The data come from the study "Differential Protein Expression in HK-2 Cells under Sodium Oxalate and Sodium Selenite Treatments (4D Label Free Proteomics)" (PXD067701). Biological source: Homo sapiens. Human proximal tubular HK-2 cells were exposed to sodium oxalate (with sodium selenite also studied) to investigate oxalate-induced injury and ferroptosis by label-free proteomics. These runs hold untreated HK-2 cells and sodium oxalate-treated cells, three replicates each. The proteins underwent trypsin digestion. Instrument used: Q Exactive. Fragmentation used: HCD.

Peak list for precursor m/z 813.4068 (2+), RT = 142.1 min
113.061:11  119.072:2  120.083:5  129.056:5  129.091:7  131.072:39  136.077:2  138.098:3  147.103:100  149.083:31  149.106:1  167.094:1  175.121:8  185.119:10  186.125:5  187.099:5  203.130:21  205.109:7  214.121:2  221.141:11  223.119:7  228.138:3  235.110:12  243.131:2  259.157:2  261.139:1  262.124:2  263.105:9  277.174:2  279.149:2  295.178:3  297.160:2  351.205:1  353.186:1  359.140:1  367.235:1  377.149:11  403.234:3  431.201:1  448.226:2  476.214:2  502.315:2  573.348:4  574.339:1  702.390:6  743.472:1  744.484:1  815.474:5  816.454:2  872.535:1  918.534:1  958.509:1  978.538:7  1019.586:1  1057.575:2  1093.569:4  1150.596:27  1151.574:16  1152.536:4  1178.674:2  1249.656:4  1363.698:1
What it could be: {"DFNVGDYIQ(+0.98)AVLDR": 0.98}
Formula: C72H108N18O25
Monoisotopic mass: 1624.7733 Da
Precursor error: +15.8 ppm
Share of listed intensity explained: 26%
Backbone bonds with an ion: 10 of 13
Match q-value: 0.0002
Observed mass: 1624.799 Da
Residues the ladder does not order: D1-F2, A10-V11, L12-D13
Identified fragments: 1150.596 y(10); 235.110 a(2); 377.149 b(3); 263.105 b(2); 175.121 y(1); 978.538 y(8); 702.390 y(6); 815.474 y(7); 120.083 F immonium; 1249.656 y(11); 573.348 y(5); 1093.569 y(9); 403.234 y(3); 476.214 b(4); 136.077 Y immonium; 448.226 a(4); 359.140 b(3)-H2O; 1363.698 y(12)